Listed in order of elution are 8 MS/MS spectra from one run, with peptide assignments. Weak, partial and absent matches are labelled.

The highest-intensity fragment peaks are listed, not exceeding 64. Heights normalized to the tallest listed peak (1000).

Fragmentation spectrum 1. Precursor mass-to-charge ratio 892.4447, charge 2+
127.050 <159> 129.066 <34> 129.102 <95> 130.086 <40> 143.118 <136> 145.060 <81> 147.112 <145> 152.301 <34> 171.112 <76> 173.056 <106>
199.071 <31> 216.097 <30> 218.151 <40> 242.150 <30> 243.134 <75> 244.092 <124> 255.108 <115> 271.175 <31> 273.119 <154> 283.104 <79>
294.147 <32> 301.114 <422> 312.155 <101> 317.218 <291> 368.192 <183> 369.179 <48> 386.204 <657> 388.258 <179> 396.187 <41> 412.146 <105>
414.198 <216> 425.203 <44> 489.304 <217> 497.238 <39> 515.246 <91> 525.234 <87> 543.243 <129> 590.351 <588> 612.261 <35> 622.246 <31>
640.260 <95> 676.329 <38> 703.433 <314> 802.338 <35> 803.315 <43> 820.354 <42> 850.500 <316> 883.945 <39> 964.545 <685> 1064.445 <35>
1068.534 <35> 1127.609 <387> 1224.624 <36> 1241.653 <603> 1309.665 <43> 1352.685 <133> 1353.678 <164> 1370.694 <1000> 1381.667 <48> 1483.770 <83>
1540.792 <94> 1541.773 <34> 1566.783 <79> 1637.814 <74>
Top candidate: N(deam)GAGIENYNFITTAGLK
Estimated confidence: confident
Mods: deamidation on N1
Intensity explained: 85%
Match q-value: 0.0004
From protein: Protease 7 (ompT, P58603)
Protein's organism: Escherichia coli
Measured neutral mass: 1782.875 Da
Interpreted peaks: 147.112 [y1] | 317.218 [y3] | 388.258 [y4] | 489.304 [y5] | 590.351 [y6] | 703.433 [y7] | 850.500 [y8] | 964.545 [y9] | 1127.609 [y10] | 1241.653 [y11] | 1370.694 [y12] | 1483.770 [y13] | 1540.792 [y14] | 173.056 [b2] | 244.092 [b3] | 301.114 [b4] | 414.198 [b5] | 543.243 [b6] | 820.354 [b8] | 129.102 [y1-H2O] | 130.086 [y1-NH3] | 1224.624 [y11-NH3] | 1352.685 [y12-H2O] | 1353.678 [y12-NH3] | 283.104 [b4-H2O] | 396.187 [b5-H2O] | 525.234 [b6-H2O] | 640.260 [b7-NH3] | 802.338 [b8-H2O] | 803.315 [b8-NH3] | 145.060 [a2] | 216.097 [a3] | 273.119 [a4] | 386.204 [a5] | 515.246 [a6] | 129.066 [int(GA)] | 143.118 [int(GI-CO)] | 171.112 [int(GI)] | 242.150 [int(AGI)] | 243.134 [int(IE)]

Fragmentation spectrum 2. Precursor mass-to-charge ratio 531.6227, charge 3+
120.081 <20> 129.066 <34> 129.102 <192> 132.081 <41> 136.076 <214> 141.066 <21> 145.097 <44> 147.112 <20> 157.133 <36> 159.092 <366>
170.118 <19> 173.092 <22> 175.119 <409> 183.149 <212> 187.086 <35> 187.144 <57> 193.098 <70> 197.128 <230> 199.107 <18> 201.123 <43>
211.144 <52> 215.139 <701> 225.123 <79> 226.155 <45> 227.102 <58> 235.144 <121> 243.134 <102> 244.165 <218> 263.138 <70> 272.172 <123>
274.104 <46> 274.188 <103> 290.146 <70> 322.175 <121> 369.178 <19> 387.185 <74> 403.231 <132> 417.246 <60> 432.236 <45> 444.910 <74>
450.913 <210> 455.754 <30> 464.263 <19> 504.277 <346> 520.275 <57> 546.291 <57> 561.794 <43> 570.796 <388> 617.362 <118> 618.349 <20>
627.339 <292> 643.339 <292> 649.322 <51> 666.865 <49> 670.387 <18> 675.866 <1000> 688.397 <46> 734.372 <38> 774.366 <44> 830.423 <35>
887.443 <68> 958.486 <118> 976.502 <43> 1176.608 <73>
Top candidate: ELPLTESLALTIDR and a sodium ion in place of a proton (+21.982 Da), position not fixed by the fragments
Estimated confidence: fairly confident
From protein: 2,3-bisphosphoglycerate-dependent phosphoglycerate mutase (gpmA, P62709)
Protein's organism: Escherichia coli
Measured neutral mass: 1591.846 Da
Interpreted peaks: 175.119 [y1] | 290.146 [y2] | 403.231 [y3] | 504.277 [y4] | 617.362 [y5] | 688.397 [y6] | 520.275 [y9^2] | 570.796 [y10^2] | 627.339 [y11^2] | 675.866 [y12^2] | 450.913 [y12^3] | 243.134 [b2] | 976.502 [b9] | 670.387 [y6-H2O] | 561.794 [y10-H2O^2] | 666.865 [y12-H2O^2] | 225.123 [b2-H2O] | 322.175 [b3-H2O] | 774.366 [b7-H2O] | 887.443 [b8-H2O] | 958.486 [b9-H2O] | 215.139 [a2] | 183.149 [int(LP-CO)] | 201.123 [int(SL)] | 211.144 [int(LP)]

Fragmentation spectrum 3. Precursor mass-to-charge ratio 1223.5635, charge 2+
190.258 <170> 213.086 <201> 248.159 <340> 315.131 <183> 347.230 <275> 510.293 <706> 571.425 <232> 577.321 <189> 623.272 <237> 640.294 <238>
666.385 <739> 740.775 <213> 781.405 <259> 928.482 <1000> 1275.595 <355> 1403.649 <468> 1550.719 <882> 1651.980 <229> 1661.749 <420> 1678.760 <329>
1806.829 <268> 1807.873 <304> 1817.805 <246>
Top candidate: AENPDIQQFEC(cam)SVFN(deam)GVYVTK
Estimated confidence: confident
Mods: carbamidomethylation on C11 and deamidation on N15
Intensity explained: 77%
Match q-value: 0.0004
From protein: Amidophosphoribosyltransferase (purF, P0AG16)
Protein's organism: Escherichia coli
Measured neutral mass: 2445.112 Da
Interpreted peaks: 248.159 [y2] | 347.230 [y3] | 510.293 [y4] | 666.385 [y6] | 781.405 [y7] | 928.482 [y8] | 1403.649 [y12] | 1550.719 [y13] | 1678.760 [y14] | 1806.829 [y15] | 315.131 [b3] | 640.294 [b6] | 1661.749 [y14-NH3] | 623.272 [b6-NH3] | 213.086 [int(PD)]

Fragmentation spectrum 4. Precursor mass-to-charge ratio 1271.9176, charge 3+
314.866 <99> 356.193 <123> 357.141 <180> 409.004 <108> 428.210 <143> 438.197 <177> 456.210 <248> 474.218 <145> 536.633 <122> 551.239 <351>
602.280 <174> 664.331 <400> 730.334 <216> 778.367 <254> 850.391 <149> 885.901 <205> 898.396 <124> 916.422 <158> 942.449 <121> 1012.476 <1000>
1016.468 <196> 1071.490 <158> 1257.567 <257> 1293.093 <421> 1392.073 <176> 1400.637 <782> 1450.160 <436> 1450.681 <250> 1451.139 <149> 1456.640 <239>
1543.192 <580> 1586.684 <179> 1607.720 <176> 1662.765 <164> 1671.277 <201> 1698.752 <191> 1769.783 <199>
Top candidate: NGTTVQQWVSQAGAQDC(cam)VLALENESN(deam)PHNLGGMMR
Estimated confidence: tentative
Other contenders: NGTTVQQWVSQAGAQDC(cam)VLALEN(deam)ESNPHNLGGMMR (doubtful)
Measured neutral mass: 3812.731 Da
Interpreted peaks for the leading candidate: 551.239 [y5] | 664.331 [y6] | 778.367 [y7] | 1012.476 [y9] | 1586.684 [y14] | 850.391 [y15^2] | 885.901 [y16^2] | 942.449 [y17^2] | 1257.567 [y23^2] | 1293.093 [y24^2] | 1400.637 [y26^2] | 1450.160 [y27^2] | 1543.192 [y28^2] | 1671.277 [y30^2] | 1662.765 [y30-NH3^2] | 357.141 [b4-NH3] | 456.210 [b5-NH3] | 898.396 [b8-NH3] | 356.193 [int(VQQ)]

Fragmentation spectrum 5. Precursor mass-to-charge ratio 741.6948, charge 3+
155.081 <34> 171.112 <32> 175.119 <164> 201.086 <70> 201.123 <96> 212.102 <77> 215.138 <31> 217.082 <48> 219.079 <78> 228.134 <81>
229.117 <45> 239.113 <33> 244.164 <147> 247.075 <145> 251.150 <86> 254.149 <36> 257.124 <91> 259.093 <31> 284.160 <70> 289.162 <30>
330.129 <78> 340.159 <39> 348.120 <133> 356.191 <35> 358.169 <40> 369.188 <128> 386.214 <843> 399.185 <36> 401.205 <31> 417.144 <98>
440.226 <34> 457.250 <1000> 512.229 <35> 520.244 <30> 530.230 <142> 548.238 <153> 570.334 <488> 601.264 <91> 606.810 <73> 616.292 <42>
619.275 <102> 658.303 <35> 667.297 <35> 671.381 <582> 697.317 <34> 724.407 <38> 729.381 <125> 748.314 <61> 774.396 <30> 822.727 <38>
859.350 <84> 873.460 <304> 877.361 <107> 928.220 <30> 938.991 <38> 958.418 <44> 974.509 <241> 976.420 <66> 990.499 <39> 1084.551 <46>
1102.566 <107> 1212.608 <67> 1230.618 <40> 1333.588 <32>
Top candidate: MDTSLAEEVQQTM(ox)ATLAPNR via the M+1 peak
Estimated confidence: fairly confident
Mods: oxidation on M13
Intensity explained: 75%
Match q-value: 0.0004
From protein: Isochorismate synthase EntC (entC, P0AEJ3)
Protein's organism: Escherichia coli
Measured neutral mass: 2222.063 Da (M+1 peak)
Interpreted peaks: 175.119 [y1] | 289.162 [y2] | 386.214 [y3] | 457.250 [y4] | 570.334 [y5] | 671.381 [y6] | 990.499 [y9] | 247.075 [b2] | 348.120 [b3] | 548.238 [b5] | 619.275 [b6] | 748.314 [b7] | 877.361 [b8] | 976.420 [b9] | 1333.588 [b12] | 369.188 [y3-NH3] | 440.226 [y4-NH3] | 724.407 [y7-H2O] | 417.144 [b4-H2O] | 530.230 [b5-H2O] | 601.264 [b6-H2O] | 859.350 [b8-H2O] | 958.418 [b9-H2O] | 219.079 [a2] | 520.244 [a5] | 201.086 [int(AE)] | 201.123 [int(SL)] | 212.102 [int(PN)] | 215.138 [int(TL)] | 217.082 [int(DT)] | 228.134 [int(VQ)] | 229.117 [int(EV)] | 257.124 [int(QQ)] | 259.093 [int(EE)] | 330.129 [int(AEE)] | 340.159 [int(QQT-H2O)] | 356.191 [int(VQQ)] | 358.169 [int(QQT)] | 401.205 [int(SLAE)]

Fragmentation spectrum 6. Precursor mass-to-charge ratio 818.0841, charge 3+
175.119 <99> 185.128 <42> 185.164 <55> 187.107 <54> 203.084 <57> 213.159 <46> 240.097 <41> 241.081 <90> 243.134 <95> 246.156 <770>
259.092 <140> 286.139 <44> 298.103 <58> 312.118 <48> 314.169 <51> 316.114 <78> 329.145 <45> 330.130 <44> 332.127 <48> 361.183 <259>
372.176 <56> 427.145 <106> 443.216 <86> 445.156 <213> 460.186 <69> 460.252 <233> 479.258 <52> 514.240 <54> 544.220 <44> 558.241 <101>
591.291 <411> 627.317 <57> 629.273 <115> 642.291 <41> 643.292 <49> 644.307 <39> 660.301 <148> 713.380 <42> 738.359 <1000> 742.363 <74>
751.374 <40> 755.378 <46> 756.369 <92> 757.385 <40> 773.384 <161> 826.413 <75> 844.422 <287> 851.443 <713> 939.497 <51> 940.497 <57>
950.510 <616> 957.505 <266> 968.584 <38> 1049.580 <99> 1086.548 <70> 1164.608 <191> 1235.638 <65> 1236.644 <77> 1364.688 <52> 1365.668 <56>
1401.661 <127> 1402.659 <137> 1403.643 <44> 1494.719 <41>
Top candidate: MAEQSLLAIEEADVVLFMVDAR via the M+2 peak
Estimated confidence: confident
Mods: none
Intensity explained: 87%
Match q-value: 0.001
From protein: GTPase Der (der, P0A6P6)
Protein's organism: Escherichia coli
Measured neutral mass: 2451.230 Da (M+2 peak)
Interpreted peaks: 175.119 [y1] | 246.156 [y2] | 361.183 [y3] | 460.252 [y4] | 591.291 [y5] | 738.359 [y6] | 851.443 [y7] | 950.510 [y8] | 1049.580 [y9] | 1164.608 [y10] | 1235.638 [y11] | 1364.688 [y12] | 203.084 [b2] | 332.127 [b3] | 460.186 [b4] | 660.301 [b6] | 773.384 [b7] | 844.422 [b8] | 957.505 [b9] | 1086.548 [b10] | 1401.661 [b13] | 642.291 [b6-H2O] | 755.378 [b7-H2O] | 826.413 [b8-H2O] | 939.497 [b9-H2O] | 185.128 [int(LA)] | 185.164 [int(VL-CO)] | 213.159 [int(VL)] | 241.081 [int(EE-H2O)] | 243.134 [int(IE)] | 259.092 [int(EE)] | 286.139 [int(ADV)] | 298.103 [int(EAD-H2O)] | 312.118 [int(EEA-H2O)] | 314.169 [int(AIE)] | 316.114 [int(EAD)] | 329.145 [int(AEQ)] | 330.130 [int(EEA)] | 372.176 [int(IEE)] | 443.216 [int(AIEE)] | 445.156 [int(EEAD)] | 643.292 [b6-H2O isotope] | 940.497 [b9-H2O isotope] | 1236.644 [y11 isotope] | 1402.659 [b13 isotope]

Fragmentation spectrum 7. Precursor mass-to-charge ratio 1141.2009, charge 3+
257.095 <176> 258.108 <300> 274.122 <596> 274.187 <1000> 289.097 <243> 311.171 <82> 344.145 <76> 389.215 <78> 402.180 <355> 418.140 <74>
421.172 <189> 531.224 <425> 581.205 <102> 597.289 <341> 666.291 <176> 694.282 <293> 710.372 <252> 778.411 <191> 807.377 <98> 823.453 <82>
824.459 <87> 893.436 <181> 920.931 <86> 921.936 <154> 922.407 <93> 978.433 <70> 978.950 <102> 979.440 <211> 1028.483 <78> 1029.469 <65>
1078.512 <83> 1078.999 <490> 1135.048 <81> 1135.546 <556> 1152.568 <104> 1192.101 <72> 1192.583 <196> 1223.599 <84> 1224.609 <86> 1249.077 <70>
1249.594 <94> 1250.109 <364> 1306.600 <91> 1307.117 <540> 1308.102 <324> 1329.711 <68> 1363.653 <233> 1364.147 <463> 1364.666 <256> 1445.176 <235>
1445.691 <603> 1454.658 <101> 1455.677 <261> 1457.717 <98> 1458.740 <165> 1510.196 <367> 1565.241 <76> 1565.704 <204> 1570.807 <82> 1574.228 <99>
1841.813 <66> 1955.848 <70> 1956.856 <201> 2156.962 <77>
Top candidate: LC(cam)QEYLDDIITVDSDAIC(cam)AAMKDLFEDVR via the M+3 peak
Estimated confidence: confident
Mods: carbamidomethylation on C2 and carbamidomethylation on C18
Intensity explained: 53%
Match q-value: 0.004
From protein: L-threonine dehydratase biosynthetic IlvA (ilvA, P04968)
Protein's organism: Escherichia coli
Measured neutral mass: 3420.581 Da (M+3 peak)
Interpreted peaks: 274.187 [y2] | 389.215 [y3] | 778.411 [y6] | 893.436 [y7] | 1152.568 [y9] | 1223.599 [y10] | 1454.658 [y12] | 920.931 [y16^2] | 1955.848 [y17] | 978.433 [y17^2] | 1078.512 [y19^2] | 1135.048 [y20^2] | 1249.077 [y22^2] | 1306.600 [y23^2] | 274.122 [b2] | 402.180 [b3] | 531.224 [b4] | 694.282 [b5] | 807.377 [b6] | 922.407 [b7] | 1364.666 [b11] | 1135.546 [y9-NH3] | 1445.691 [b12-H2O] | 666.291 [a5] | 258.108 [int(QE)] | 289.097 [int(C(cam)Q)] | 344.145 [int(LDD)] | 418.140 [int(C(cam)QE)] | 421.172 [int(QEY)] | 581.205 [int(C(cam)QEY)] | 1224.609 [y10 isotope] | 1956.856 [y17 isotope]

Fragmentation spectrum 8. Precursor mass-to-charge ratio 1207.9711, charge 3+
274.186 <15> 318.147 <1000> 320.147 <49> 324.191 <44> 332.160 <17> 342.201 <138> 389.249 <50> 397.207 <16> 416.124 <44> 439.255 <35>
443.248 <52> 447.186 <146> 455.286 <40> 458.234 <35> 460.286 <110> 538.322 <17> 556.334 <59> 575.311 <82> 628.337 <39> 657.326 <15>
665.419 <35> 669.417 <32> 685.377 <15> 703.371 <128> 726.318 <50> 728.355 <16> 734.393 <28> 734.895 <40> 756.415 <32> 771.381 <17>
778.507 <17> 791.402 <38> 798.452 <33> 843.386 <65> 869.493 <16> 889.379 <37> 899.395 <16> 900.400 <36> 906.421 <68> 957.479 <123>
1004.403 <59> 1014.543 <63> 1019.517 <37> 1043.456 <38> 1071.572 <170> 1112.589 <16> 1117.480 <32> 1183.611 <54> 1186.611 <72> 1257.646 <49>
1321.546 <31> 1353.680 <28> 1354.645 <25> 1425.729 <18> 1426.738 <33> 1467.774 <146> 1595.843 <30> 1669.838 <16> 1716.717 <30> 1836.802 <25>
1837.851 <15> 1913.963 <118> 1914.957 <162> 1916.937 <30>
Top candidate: IIDTLIEAGADALELGIPFSDPLADGPTIQN(deam)ATLR
Estimated confidence: confident
Mods: deamidation on N31
Intensity explained: 50%
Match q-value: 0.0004
From protein: Tryptophan synthase alpha chain (trpA, P0A877)
Protein's organism: Escherichia coli
Measured neutral mass: 3620.891 Da
Interpreted peaks: 389.249 [y3] | 460.286 [y4] | 575.311 [y5] | 703.371 [y6] | 1014.543 [y9] | 1071.572 [y10] | 1186.611 [y11] | 1257.646 [y12] | 1467.774 [y14] | 734.393 [y14^2] | 1669.838 [y16] | 1913.963 [y18] | 957.479 [y18^2] | 342.201 [b3] | 443.248 [b4] | 556.334 [b5] | 669.417 [b6] | 798.452 [b7] | 869.493 [b8] | 1112.589 [b11] | 1183.611 [b12] | 1425.729 [b14] | 1595.843 [b16] | 1353.680 [y13-NH3] | 324.191 [b3-H2O] | 538.322 [b5-H2O] | 332.160 [int(PFS)] | 397.207 [int(DPLA)] | 447.186 [int(PFSD)] | 657.326 [int(PFSDPL)] | 734.895 [y14^2 isotope] | 1914.957 [y18 isotope]

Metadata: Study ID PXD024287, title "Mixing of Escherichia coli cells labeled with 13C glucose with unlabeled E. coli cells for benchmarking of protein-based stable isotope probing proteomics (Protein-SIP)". Organism: Escherichia coli. SDT lysis at 95 °C, FASP tryptic digestion; 400 ng peptides on a C18 precolumn and 50 cm PepMap C18 EASY-Spray column, 140 min gradient, Q Exactive Plus, MS1 resolution 70,000. Sample details: strain: K-12; material: cell pellet; medium: M9 minimal medium with glucose. Digestion enzyme: trypsin. The mass spectrometer used was Q Exactive Plus, with HCD as the fragmentation method.